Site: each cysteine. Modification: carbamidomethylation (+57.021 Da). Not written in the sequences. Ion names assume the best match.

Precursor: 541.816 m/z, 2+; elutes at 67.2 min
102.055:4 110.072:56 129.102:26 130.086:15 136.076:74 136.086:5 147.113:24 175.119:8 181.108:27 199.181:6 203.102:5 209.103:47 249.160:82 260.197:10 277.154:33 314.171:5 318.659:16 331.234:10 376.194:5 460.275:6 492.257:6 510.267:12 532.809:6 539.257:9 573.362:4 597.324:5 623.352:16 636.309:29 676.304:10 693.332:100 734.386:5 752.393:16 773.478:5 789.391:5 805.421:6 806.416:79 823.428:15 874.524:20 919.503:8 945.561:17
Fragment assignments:
ion	m/z
immonium H	110.072
b2	209.103
a2	181.108
y1-H2O	129.102
y1	147.113
y8	874.524
y9	945.561
b7	752.393
b6	623.352
y1-NH3	130.086
b8	823.428
b5	510.267
y3	331.234
y2	260.197
b8-H2O	805.421
y4	460.275
parent-H2O^2+	532.809
b5-H2O	492.257
y7	773.478
internal-LEA	314.171
b7-H2O	734.386
y5	573.362
immonium E	102.055
What it could be: {"HATSLLEALK": 0.99}
PTMs: none | Chemical formula: C48H83N13O15 | Calculated mass: 1081.6132 Da | Matched intensity: 43% | Bond coverage: 8 of 9 | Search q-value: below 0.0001
Likely co-fragmented peptide: YLIGPYNSR, 2+, precursor 541.79. Ions: y1 175.119, b2 277.154, y3 376.194, y4 539.257, y5 636.309, y6 693.332, y7 806.416, y8 919.503

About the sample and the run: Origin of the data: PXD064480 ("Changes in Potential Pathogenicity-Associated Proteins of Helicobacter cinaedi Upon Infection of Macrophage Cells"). The sample originates from Helicobacter cinaedi CCUG 18818 = ATCC BAA-847. Proteome of Helicobacter cinaedi strain BAA-847 was profiled under standard culture conditions and after 24 h infection of M1-type macrophages derived from donor blood, to find proteins linked to pathogenicity and foam cell formation. Conditions of this sample: strain: ATCC BAA-847. Enzyme: trypsin. Instrument | Q Exactive HF.